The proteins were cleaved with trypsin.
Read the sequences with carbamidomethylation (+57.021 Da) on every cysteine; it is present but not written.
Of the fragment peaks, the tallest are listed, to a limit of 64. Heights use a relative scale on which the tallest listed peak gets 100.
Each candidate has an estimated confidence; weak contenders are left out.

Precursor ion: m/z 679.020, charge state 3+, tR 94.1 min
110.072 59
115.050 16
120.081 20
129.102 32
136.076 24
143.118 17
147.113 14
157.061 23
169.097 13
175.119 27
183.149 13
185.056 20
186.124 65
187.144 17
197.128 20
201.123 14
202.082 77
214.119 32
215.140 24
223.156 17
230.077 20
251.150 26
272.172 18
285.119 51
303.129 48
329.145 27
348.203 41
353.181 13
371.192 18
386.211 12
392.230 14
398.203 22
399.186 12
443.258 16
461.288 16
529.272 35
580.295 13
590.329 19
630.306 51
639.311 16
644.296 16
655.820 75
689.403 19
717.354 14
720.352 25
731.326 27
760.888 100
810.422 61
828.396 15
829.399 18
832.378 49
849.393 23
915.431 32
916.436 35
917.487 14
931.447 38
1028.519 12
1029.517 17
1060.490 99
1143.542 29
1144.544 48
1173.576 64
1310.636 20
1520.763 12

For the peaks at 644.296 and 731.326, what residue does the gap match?
The residue mass of serine (S) is 87.032, which matches the gap of 87.030.

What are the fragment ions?
175.119 = y1 +R; 272.172 = y2 +P; 529.272 = y4 +EQ; 644.296 = y5 +D; 731.326 = y6 +S; 832.378 = y7 +T; 931.447 = y8 +V; 1060.490 = y9 +E; 1173.576 = y10 +I; 1310.636 = y11 +H; 655.820 = y11(2+); 1520.763 = y13 +PI; 760.888 = y13(2+); 810.422 = y14(2+) +V; 917.487 = y16(2+) +TL; 202.082 = b2 +SN; 303.129 = b3 +T; 185.056 = b2-NH3; 285.119 = b3-H2O; 398.203 = b4-H2O; 399.186 = b4-NH3; 187.144 = int(TL-CO); 197.128 = int(VP); 201.123 = int(VT); 215.140 = int(TL); 223.156 = int(IH-CO); 251.150 = int(IH); 348.203 = int(PIH); 461.288 = int(PIHI); 590.329 = int(PIHIE); 110.072 = H immonium

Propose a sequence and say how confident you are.
* SNTLVPIHIEVTSDEQPR | 99%
Probable second peptide in the scan: NVDLSTFYQNR (2+), giving 214.119 = b2; 329.145 = b3; 630.306 = b6; 828.396 = y6; 915.431 = y7; 1028.519 = y8; 1143.542 = y9